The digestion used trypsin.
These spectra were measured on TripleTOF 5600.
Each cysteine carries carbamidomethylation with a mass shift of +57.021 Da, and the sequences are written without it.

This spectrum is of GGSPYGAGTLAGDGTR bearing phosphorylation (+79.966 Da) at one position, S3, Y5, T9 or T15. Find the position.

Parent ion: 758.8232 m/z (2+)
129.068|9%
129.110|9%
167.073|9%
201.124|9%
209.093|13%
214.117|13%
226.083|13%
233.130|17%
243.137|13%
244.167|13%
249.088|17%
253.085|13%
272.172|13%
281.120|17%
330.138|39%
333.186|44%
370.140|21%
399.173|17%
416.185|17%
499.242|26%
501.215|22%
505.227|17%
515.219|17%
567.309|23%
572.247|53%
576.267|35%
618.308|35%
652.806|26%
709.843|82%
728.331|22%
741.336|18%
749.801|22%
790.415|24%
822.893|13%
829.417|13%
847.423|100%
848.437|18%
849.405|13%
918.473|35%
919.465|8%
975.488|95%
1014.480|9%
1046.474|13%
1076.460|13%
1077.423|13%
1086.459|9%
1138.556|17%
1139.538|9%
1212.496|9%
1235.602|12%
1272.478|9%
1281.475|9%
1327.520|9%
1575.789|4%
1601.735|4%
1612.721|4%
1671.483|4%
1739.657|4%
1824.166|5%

Localization to S3 is in line with y13²⁺ at 618.308, y12 at 1138.556 and y13 at 1235.602; localization to Y5 is not. There is a fit between y9 at 847.423, y10 at 918.473 and y11 at 975.488 and S3, and none between y9 at 847.423, y10 at 918.473 and y11 at 975.488 and T9. y3 at 333.186, y9 at 847.423 and y11 at 975.488: consistent with S3, not with T15. The modification is placed on S3, which gives GGS[Phospho]PYGAGTLAGDGTR.

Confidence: secure
Assigned peaks:
GA internal 129.068
b4-H3PO4 281.120
y3 333.186
b6-H3PO4 501.215
y5 505.227
b7-H3PO4 572.247
y6 576.267
y13²⁺ 618.308
y14-H3PO4²⁺ 652.806
p-H3PO4²⁺ 709.843
y8 790.415
y9-H2O 829.417
y9 847.423
y10 918.473
y11 975.488
y12 1138.556
y13 1235.602